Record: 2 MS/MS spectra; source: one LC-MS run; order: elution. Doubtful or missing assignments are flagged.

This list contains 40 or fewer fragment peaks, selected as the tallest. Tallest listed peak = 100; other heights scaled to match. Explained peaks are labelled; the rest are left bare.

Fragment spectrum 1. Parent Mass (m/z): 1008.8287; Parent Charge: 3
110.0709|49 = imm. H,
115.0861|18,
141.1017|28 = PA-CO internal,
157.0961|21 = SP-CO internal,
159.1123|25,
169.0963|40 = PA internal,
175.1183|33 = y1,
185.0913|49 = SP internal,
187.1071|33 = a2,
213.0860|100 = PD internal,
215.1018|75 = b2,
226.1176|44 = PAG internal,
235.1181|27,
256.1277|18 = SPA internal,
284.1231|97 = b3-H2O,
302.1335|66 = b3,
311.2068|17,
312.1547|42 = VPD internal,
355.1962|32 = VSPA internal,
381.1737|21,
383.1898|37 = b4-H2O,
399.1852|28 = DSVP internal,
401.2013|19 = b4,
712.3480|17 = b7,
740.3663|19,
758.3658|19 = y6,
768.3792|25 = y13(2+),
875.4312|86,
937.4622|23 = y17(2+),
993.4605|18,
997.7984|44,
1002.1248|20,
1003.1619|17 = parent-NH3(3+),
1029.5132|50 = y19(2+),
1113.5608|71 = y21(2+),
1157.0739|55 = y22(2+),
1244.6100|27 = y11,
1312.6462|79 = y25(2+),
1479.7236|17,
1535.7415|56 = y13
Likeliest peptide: VDSVPDVSPAPSPAGIPH[+57.0215]GSQTIGNHFQR
Estimated confidence: 35%

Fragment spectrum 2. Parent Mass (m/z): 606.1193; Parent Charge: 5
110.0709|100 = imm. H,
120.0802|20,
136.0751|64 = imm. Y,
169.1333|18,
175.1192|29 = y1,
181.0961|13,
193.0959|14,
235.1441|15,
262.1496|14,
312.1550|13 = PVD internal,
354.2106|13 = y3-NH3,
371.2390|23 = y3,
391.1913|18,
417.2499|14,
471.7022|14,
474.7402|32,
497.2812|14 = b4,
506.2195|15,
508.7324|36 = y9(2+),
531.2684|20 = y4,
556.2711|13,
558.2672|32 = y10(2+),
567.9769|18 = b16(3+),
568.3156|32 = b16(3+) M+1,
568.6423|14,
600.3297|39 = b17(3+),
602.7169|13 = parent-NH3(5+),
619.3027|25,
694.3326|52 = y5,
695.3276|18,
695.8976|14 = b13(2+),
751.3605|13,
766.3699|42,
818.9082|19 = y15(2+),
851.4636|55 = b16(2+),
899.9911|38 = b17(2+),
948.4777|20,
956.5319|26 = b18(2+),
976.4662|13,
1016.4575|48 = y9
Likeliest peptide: RKPDGTTTLGLLHPVDPIVGE[-18.0106]PGYC[+57.0215]PVR
Estimated confidence: 40%

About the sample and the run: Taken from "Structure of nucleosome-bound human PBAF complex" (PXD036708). Sample origin: Homo sapiens. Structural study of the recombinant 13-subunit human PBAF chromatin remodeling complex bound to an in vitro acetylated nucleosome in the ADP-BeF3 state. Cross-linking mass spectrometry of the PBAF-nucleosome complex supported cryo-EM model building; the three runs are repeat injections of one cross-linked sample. The digest was prepared with trypsin. How were the spectra acquired? On Q Exactive, using HCD.